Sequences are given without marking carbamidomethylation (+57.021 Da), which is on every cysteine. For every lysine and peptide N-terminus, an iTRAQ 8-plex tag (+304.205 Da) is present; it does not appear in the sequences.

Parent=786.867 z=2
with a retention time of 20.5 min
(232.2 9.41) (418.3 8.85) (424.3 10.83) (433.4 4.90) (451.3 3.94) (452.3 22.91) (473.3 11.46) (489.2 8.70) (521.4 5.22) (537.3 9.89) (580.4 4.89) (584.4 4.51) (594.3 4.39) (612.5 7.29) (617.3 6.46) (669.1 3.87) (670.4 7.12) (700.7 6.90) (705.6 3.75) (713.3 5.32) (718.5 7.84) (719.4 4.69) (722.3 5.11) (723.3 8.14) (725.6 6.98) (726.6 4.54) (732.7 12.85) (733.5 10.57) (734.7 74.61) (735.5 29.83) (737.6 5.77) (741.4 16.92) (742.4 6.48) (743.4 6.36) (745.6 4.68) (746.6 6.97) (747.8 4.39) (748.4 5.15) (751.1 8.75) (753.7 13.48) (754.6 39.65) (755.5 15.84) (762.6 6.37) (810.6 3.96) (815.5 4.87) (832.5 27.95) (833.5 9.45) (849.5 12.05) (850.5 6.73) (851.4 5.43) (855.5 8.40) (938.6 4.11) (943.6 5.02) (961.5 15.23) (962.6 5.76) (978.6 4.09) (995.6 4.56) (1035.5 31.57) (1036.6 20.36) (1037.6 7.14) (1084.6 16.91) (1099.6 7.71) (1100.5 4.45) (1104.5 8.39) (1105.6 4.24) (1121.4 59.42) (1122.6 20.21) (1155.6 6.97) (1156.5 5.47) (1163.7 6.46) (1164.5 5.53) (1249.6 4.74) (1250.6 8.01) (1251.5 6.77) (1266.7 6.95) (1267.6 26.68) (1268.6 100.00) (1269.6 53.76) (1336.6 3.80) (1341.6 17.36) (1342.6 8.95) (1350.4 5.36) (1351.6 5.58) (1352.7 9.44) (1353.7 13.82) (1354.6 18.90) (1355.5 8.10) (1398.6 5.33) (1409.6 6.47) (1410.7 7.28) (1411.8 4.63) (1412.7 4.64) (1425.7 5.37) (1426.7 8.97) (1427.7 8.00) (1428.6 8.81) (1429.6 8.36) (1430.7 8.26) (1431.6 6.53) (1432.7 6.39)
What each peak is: 232.2: y2 +GR, 418.3: y4 +GE, 489.2: y5 +A, 617.3: y6 +Q, 718.5: y7 +T, 832.5: y8 +N, 961.5: y9 +E, 1121.4: y10 +C, 452.3: b1 +F, 612.5: b2 +C, 741.4: b3 +E, 855.5: b4 +N, 1084.6: b6 +TQ, 1155.6: b7 +A, 1341.6: b9 +GE, 1398.6: b10 +G, 1104.5: y10-NH3, 594.3: b2-H2O, 723.3: b3-H2O, 424.3: a1, 584.4: a2, 713.3: a3, 719.4: y7 13C, 742.4: b3 13C, 833.5: y8 13C, 962.6: y9 13C, 1105.6: y10-NH3 13C, 1122.6: y10 13C, 1156.5: b7 13C, 1342.6: b9 13C
Potential peptides:
1) FCENTQAGEGR (confident)
Bonds covered: 9 of 10; Measured neutral mass: 1571.719 Da; Stretches of unproven order: G8-E9

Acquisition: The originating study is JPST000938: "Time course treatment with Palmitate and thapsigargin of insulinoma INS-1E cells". This one is from Rattus rattus. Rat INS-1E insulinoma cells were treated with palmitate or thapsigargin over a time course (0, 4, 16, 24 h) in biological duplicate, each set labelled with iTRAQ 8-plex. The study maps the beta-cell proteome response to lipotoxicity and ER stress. Protein digestion was performed with trypsin. Mass spectrometer LTQ Orbitrap Velos, fragmentation CID. Fragments were measured at unit resolution, so match them within 0.5 m/z.